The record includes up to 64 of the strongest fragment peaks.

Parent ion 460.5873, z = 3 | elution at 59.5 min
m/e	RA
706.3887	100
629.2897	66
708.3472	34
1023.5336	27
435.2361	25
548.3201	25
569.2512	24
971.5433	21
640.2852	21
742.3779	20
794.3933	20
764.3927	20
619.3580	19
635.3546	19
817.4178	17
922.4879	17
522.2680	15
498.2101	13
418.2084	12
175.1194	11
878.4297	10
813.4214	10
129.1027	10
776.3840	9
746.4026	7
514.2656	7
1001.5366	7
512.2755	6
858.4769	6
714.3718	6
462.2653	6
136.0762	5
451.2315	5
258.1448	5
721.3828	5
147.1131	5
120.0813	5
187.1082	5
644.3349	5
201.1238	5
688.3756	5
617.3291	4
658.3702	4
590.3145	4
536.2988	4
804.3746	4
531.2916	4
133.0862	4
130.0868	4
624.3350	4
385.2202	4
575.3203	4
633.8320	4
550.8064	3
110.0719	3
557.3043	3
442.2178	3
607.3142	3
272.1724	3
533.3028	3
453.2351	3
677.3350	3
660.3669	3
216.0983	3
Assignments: 120.08 is immonium F, 129.10 is y1-H2O+, 130.09 is y1-NH3+, 147.11 is y1+, 201.12 is b2+, 258.14 is b3+, 453.24 is y7-NH3++, 512.28 is y8++, 590.31 is y10++, 617.33 is b11++, 633.83 is y11++, 776.38 is y6-H2O+, 794.39 is y6+, 922.49 is y7+, 1023.53 is y8+
Candidate: ISGVTKEEFLEK
Certainty: very strong
Modifications: none
Error: +4.1 ppm
Backbone bonds with an ion: 7 of 11
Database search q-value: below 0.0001
Neutral mass: 1378.740 Da
Order not shown by the fragments: E7-E11

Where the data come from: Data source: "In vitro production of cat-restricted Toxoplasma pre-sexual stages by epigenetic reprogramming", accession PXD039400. The study's record names Homo sapiens and Toxoplasma gondii RH. Sample conditions: strain: RH AP2XII-1 mAID / AP2XI-2 mAID; material: infected human foreskin fibroblast cells; genotype: AP2XII-1 and AP2XI-2 conditional double knockdown (auxin-inducible degron); treatment: indole-3-acetic acid (AP2 depletion); time: 48 h; medium: DMEM with 10% fetal bovine serum. Cleaved with trypsin. The spectra were recorded on Q Exactive HF.